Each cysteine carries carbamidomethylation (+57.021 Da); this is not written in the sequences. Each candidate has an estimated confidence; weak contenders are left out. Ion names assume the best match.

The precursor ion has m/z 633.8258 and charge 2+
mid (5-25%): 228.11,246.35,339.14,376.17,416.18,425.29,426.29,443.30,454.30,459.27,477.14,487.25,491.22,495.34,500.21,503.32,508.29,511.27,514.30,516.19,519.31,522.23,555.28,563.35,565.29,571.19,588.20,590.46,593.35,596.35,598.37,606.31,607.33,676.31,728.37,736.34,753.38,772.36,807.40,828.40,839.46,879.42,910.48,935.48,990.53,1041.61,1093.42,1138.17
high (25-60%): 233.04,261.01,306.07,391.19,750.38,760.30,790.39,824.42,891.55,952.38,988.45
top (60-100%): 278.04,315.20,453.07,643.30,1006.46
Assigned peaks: 315.20 is y3, 443.30 is y4, 514.30 is y5, 643.30 is y6, 790.39 is y7, 891.55 is y8, 1006.46 is y9, 261.01 is b2, 376.17 is b3, 477.14 is b4, 753.38 is b6, 824.42 is b7, 952.38 is b8, 425.29 is y4-H2O, 772.36 is y7-H2O, 988.45 is y9-H2O, 459.27 is b4-H2O, 606.31 is b5-H2O, 935.48 is b8-NH3, 233.04 is a2, 596.35 is a5
Peptide matches:
  IFDTFEAQPAK, 0.99
Modifications: none; Monoisotopic mass: 1265.6292 Da; Cleavages seen: 7 of 10; Order not fixed by the main ion series: I1-F2, P9-K11

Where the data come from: The sample was taken from Leishmania donovani. Digestion enzyme: trypsin. What were the spectra measured on? LTQ Orbitrap Velos. MS2 resolution: low (0.5 m/z tolerance).